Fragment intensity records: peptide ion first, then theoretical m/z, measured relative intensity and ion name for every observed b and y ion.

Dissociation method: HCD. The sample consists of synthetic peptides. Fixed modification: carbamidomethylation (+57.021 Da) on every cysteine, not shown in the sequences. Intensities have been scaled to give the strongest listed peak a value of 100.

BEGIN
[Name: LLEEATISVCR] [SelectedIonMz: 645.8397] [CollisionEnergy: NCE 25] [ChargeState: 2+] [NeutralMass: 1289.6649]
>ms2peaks
1) 175.119 (6) <y1>
2) 227.175 (59) <b2>
3) 335.150 (12) <y2>
4) 356.218 (21) <b3>
5) 434.218 (16) <y3>
6) 485.261 (14) <b4>
7) 521.250 (86) <y4>
8) 532.756 (10) <y9++>
9) 556.298 (11) <b5>
10) 589.298 (7) <y10++>
11) 634.334 (43) <y5>
12) 657.345 (10) <b6>
13) 735.382 (77) <y6>
14) 770.429 (4) <b7>
15) 806.419 (59) <y7>
16) 935.461 (54) <y8>
17) 1064.504 (100) <y9>
18) 1177.588 (7) <y10>
END

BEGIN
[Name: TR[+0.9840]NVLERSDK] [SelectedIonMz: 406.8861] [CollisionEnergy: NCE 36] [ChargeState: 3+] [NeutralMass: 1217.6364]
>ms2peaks
1) 147.113 (16) <y1>
2) 253.140 (2) <y4++>
3) 259.140 (3) <b2>
4) 262.140 (4) <y2>
5) 317.661 (5) <y5++>
6) 349.172 (6) <y3>
7) 373.183 (3) <b3>
8) 374.203 (23) <y6++>
9) 423.738 (18) <y7++>
10) 472.251 (7) <b4>
11) 480.759 (12) <y8++>
12) 505.273 (15) <y4>
13) 634.315 (46) <y5>
14) 747.400 (100) <y6>
15) 846.468 (12) <y7>
16) 960.511 (3) <y8>
END

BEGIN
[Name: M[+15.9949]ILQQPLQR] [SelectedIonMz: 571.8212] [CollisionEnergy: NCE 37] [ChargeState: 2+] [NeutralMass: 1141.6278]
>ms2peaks
1) 175.119 (18) <y1>
2) 261.127 (37) <b2>
3) 303.178 (8) <y2>
4) 374.211 (26) <b3>
5) 416.262 (3) <y3>
6) 502.269 (2) <b4>
7) 513.314 (69) <y4>
8) 641.373 (31) <y5>
9) 769.432 (65) <y6>
10) 882.516 (100) <y7>
11) 995.600 (9) <y8>
END

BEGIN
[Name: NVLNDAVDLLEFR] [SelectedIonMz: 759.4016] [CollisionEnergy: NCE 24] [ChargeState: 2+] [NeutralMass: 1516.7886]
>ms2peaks
1) 214.119 (61) <b2>
2) 327.203 (28) <b3>
3) 451.230 (17) <y3>
4) 564.314 (16) <y4>
5) 627.310 (19) <b6>
6) 652.846 (28) <y11++>
7) 792.425 (39) <y6>
8) 891.493 (40) <y7>
9) 1077.557 (32) <y9>
10) 1191.600 (100) <y10>
11) 1304.684 (75) <y11>
END